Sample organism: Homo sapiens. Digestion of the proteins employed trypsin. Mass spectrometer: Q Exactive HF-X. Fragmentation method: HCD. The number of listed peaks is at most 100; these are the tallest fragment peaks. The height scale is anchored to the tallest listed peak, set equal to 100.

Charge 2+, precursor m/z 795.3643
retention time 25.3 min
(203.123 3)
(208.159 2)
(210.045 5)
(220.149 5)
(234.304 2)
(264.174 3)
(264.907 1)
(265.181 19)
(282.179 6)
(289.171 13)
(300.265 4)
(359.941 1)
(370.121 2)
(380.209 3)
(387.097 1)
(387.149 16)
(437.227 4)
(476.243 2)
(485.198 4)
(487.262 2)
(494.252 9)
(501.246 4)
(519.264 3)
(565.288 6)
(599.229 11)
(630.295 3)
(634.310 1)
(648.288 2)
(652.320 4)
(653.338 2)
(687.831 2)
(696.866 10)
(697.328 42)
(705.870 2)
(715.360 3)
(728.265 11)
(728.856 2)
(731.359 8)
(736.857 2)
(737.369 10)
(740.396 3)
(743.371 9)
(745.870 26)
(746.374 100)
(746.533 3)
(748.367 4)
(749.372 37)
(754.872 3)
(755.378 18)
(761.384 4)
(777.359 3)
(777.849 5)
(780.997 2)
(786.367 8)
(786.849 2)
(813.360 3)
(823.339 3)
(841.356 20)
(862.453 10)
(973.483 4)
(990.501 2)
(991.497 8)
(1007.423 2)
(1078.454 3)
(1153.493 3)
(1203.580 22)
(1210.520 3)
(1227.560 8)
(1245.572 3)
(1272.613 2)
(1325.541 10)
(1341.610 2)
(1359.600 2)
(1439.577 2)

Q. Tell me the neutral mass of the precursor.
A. 1588.714 Da, calculated as (m/z − 1.00728) × 2.

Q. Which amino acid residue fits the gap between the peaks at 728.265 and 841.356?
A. Spacing 113.091 -> leucine or isoleucine (L/I), residue mass 113.084.

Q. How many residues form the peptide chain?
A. It contains 16 residues.

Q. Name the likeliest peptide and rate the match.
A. GR[+6.0201]S[+79.9663]PDELPSAGGDGGK[+4.0251], very high, 99%

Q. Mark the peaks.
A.
p-H3PO4++	746.374
y9	749.372
y13	1203.580
b7	841.356
y3	265.181
b3	387.149
b3-H3PO4	289.171
b6	728.265
b5	599.229
y10	862.453
b13	1325.541
y6	494.252
b7-H3PO4	743.371
b13-H3PO4	1227.560
y9-H2O	731.359
y11	991.497
p-H2O++	786.367
y7	565.288
b2	220.149
y5	437.227
b5-H3PO4	501.246
y11-H2O	973.483
internal PSAGGD	485.198
y8	652.320
b6-H3PO4	630.295
b2-NH3	203.123
a7	813.360
y4	380.209
b10-H2O	1078.454
b12	1210.520
b7-H2O	823.339
b11	1153.493
p-NH3++	786.849
y14-H3PO4	1272.613
y2	208.159
b15	1439.577
y6-H2O	476.243
b15-H3PO4	1341.610
b3-NH3	370.121
b9-H2O	1007.423
y8-H2O	634.310

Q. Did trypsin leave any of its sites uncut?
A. No site was missed.